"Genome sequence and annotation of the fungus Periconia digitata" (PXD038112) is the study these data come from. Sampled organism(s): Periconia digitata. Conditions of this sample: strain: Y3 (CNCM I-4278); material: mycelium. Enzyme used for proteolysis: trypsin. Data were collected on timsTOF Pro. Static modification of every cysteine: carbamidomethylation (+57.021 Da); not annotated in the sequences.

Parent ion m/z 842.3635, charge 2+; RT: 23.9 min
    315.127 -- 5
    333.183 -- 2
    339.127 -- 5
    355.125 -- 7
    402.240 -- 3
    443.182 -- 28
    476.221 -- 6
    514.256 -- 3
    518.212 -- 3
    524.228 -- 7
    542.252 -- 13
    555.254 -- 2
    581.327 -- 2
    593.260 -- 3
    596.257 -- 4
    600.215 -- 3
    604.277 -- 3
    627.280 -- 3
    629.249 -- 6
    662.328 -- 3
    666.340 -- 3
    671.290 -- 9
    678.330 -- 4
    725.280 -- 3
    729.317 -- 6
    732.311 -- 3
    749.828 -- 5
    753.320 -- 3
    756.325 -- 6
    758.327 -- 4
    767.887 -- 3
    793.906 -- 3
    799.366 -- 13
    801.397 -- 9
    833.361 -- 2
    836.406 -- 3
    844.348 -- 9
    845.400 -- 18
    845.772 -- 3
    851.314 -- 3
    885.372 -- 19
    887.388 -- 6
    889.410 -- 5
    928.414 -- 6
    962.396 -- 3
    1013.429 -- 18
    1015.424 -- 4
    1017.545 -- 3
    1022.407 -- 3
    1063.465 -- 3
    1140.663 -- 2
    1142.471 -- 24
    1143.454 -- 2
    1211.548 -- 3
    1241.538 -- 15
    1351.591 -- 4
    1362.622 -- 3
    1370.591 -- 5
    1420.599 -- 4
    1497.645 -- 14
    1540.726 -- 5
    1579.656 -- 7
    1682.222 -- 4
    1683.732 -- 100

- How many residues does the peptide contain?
  Its length is 16 residues.

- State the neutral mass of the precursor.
  1682.712 Da, where the mass equals 2 times (m/z − 1.00728).

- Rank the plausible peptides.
  DAQGAVEGAEYMESAR - 0.99

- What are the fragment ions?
  y3 (333.183) | y5 (593.260) | y6 (756.325) | y7 (885.372) | y9 (1013.429) | y10 (1142.471) | y11 (1241.538) | y14 (1497.645) | b3 (315.127) | b5 (443.182) | b6 (542.252) | b7 (671.290) | b9 (799.366) | y13-H2O (1351.591) | b4-NH3 (355.125) | a6 (514.256) | p-H2O^2 (833.361)

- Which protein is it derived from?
  E3 ubiquitin-protein ligase (PDIGIT_LOCUS8332, A0A9W4XKS1), residues 68 to 83.

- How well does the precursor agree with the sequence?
  From the calculated m/z, 842.3676, an error of -4.8 ppm follows.

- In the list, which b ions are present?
  b3, b5, b6, b7 and b9.

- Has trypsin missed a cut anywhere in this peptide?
  Zero missed sites.